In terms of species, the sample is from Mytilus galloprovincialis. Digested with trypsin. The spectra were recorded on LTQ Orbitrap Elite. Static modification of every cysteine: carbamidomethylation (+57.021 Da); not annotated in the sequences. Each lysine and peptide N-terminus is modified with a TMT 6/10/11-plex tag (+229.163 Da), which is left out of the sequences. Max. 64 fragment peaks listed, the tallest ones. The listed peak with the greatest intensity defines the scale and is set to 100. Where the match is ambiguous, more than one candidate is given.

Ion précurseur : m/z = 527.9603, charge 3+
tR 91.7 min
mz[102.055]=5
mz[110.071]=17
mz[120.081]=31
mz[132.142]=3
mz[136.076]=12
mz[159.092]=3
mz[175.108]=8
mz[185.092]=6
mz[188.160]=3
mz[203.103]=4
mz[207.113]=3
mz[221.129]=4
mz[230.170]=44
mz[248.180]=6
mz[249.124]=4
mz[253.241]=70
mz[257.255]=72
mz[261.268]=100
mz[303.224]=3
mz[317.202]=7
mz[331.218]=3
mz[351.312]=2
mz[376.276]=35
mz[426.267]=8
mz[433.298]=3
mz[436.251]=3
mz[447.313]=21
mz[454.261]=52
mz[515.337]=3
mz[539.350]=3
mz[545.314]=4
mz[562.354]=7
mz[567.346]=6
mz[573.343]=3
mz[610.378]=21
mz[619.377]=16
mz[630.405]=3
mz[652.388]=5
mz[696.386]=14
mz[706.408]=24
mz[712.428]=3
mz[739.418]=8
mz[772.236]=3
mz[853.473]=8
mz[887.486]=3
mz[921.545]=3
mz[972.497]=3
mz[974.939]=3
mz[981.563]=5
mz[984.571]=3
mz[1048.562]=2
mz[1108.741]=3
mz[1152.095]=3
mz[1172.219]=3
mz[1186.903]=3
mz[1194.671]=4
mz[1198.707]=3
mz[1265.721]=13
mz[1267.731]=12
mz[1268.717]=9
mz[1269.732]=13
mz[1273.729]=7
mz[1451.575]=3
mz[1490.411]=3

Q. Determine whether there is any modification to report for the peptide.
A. None.

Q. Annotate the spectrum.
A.
102.06  immonium E
110.07  immonium H
120.08  immonium F
136.08  immonium Y
230.17  cleaved tag
317.20  b1
376.28  y1
426.27  a2
436.25  b2-H2O
447.31  y2
454.26  b2
539.35  a3
567.35  b3
610.38  y3
696.39  b4
739.42  y4
972.50  b6

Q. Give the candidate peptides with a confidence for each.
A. SHIEFEYAK
Confidence: high, 99%

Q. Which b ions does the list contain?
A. b1, b2, b3, b4 and b6.